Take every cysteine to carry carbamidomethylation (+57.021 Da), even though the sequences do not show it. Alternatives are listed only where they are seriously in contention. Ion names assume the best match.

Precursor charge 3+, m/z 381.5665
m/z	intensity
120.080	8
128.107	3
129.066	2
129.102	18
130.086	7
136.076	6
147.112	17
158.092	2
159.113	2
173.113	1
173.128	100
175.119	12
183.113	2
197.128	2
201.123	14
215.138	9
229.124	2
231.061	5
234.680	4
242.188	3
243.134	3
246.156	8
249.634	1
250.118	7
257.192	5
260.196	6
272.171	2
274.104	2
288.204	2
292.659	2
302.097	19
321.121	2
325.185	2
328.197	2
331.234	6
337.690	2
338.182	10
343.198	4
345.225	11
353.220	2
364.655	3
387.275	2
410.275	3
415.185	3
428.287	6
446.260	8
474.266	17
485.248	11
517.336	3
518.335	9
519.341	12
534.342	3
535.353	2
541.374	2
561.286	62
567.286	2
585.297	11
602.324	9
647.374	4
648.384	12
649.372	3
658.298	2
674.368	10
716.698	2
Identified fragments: y1 = 175.119, y2 = 246.156, y3 = 345.225, y3²⁺ = 173.113, y4 = 474.266, y5 = 602.324, b2 = 242.188, b4 = 428.287, b5 = 541.374, y1-NH3 = 158.092, y3-NH3 = 328.197, y4-NH3²⁺ = 229.124, y5-NH3 = 585.297, y5-H2O²⁺ = 292.659, b4-H2O = 410.275
Potential peptides:
- LKSVIQEVAR (99%)
PTMs: none | Elemental formula: C50H91N15O15 | Calculated mass: 1141.6819 Da | Error: -3.7 ppm | Explained intensity: 18% | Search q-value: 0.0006 | Neutral mass: 1141.678 Da
Likely interfering peptide: SLDDALK, charge 2, m/z 381.20; its peaks: y1 = 147.112, b2 = 201.123, y2 = 260.196, y3 = 331.234, y4 = 446.260, y5 = 561.286, y6 = 674.368

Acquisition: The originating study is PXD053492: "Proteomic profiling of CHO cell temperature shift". Source species: Cricetulus griseus. Digest: trypsin. Data were collected with HCD fragmentation on Orbitrap Eclipse.